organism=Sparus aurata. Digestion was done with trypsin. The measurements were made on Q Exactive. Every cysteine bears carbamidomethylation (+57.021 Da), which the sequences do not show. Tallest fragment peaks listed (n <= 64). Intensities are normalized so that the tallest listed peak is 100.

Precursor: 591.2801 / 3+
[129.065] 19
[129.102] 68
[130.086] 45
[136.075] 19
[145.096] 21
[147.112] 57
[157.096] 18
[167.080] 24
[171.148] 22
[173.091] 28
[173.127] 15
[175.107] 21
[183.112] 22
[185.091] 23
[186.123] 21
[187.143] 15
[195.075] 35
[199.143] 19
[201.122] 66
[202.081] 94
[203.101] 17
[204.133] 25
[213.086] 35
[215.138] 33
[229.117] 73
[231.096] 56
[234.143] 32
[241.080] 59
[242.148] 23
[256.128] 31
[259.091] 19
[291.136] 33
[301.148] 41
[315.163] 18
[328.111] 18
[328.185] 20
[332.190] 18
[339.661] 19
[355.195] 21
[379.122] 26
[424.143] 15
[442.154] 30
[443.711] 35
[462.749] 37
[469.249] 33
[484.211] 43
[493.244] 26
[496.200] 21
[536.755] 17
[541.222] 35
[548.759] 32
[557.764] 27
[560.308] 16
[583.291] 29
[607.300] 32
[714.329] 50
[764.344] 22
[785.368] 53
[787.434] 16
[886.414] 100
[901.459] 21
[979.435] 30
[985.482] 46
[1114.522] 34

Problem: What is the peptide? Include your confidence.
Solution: EESNVVEVTAMNHQGK (very strong)

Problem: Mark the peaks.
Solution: 886.414 -> b8, 202.081 -> int. SN, 229.117 -> int. VE, 129.102 -> y1-H2O, 201.122 -> int. VT, 241.080 -> b2-H2O, 147.112 -> y1, 231.096 -> a2, 785.368 -> y7, 714.329 -> y6, 985.482 -> y9, 130.086 -> y1-NH3, 301.148 -> int. SNV, 443.711 -> y8++, 541.222 -> b5-H2O, 1114.522 -> y10, 469.249 -> y4, 607.300 -> y11++, 548.759 -> y10-H2O++, 442.154 -> b4-H2O, 583.291 -> y5, 173.091 -> int. TA, 557.764 -> y10++, 493.244 -> y9++, 204.133 -> y2, 183.112 -> int. VT-H2O, 171.148 -> int. VV-CO, 186.123 -> y2-H2O, 145.096 -> int. TA-CO, 328.185 -> int. VVE, 259.091 -> b2, 199.143 -> int. VV, 328.111 -> b3-H2O, 315.163 -> y3-NH3, 332.190 -> y3, 173.127 -> int. VT-CO

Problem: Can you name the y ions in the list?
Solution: y1, y2, y3, y4, y5, y6, y7, y8, y9, y10 and y11.